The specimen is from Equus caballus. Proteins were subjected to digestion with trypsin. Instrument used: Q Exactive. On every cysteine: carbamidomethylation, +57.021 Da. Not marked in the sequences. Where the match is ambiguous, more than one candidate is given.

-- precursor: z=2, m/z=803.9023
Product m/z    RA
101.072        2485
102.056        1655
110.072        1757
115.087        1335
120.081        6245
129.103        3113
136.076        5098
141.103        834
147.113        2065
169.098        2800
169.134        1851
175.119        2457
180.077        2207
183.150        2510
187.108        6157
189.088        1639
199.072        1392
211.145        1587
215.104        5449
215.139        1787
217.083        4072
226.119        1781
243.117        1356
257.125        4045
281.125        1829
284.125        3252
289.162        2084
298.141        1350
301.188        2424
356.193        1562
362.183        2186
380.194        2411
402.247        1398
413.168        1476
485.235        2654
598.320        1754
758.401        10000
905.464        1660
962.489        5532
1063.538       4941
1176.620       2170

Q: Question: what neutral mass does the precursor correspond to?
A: Taking the proton mass 1.00728 off the m/z and then multiplying by 2 gives 1605.790 Da.

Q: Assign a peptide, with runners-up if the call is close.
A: DVSELTGFPQMLGGR
Confidence: confident, 99%

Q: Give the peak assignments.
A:
- 175.119: y1
- 289.162: y3
- 402.247: y4
- 758.401: y7
- 905.464: y8
- 962.489: y9
- 1063.538: y10
- 1176.620: y11
- 215.104: b2
- 284.125: b3-H2O
- 413.168: b4-H2O
- 187.108: a2
- 189.088: SE-CO internal
- 199.072: SE-H2O internal
- 215.139: LT internal
- 217.083: SE internal
- 226.119: PQ internal
- 101.072: Imm-Q
- 102.056: Imm-E
- 120.081: Imm-F

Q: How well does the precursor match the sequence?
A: m/z calculated: 803.8983. Resulting error: +4.9 ppm.

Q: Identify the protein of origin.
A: Bifunctional purine biosynthesis protein ATIC (ATIC, F7C555), residues 50 to 64.

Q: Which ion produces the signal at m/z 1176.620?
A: The ion y11 gives the peak at m/z 1176.620; it corresponds to the last 11 residues (LTGFPQMLGGR), charge 1+.

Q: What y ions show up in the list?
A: y1, y3, y4, y7, y8, y9, y10 and y11.